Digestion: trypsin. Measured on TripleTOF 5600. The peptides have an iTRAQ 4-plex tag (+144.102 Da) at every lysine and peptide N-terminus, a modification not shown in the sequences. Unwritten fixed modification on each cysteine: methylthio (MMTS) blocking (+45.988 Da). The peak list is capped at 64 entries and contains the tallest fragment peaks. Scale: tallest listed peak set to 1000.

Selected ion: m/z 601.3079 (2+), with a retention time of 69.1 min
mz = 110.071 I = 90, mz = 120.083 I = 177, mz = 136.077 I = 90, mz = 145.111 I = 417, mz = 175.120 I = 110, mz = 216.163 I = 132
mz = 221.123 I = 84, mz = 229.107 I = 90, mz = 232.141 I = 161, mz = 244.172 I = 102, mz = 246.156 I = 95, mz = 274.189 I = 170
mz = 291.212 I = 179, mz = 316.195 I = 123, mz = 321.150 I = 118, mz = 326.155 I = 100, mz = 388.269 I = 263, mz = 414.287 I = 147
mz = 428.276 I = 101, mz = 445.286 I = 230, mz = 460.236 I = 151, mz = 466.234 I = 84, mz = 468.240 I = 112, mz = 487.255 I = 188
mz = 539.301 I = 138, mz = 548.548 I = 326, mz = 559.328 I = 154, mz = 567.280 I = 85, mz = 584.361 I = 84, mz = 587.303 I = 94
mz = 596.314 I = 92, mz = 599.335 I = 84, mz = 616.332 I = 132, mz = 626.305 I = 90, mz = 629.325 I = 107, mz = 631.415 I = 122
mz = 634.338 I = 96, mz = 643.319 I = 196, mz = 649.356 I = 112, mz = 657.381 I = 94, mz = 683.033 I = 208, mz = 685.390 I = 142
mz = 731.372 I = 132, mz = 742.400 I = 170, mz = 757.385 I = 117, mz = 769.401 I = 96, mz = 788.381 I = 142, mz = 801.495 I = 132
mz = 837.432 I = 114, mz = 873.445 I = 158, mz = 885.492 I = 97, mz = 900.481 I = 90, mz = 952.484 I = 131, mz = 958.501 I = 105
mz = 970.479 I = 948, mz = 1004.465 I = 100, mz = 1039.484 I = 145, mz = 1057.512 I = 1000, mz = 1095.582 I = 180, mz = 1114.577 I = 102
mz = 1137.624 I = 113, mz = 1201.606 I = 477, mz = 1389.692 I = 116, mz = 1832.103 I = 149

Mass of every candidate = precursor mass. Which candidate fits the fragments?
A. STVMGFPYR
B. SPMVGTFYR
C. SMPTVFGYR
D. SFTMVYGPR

Best fit: B
The b and y ions that match come to 3 for A, 8 for B, 5 for C and 4 for D.

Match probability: 99%
Matched peaks:
175.120  y1
643.319  y5
742.400  y6
873.445  y7
970.479  y8
232.141  b1
460.236  b3
616.332  b5
321.150  y2-NH3
626.305  y5-NH3
952.484  y8-H2O
120.083  imm. F
136.077  imm. Y
145.111  intact tag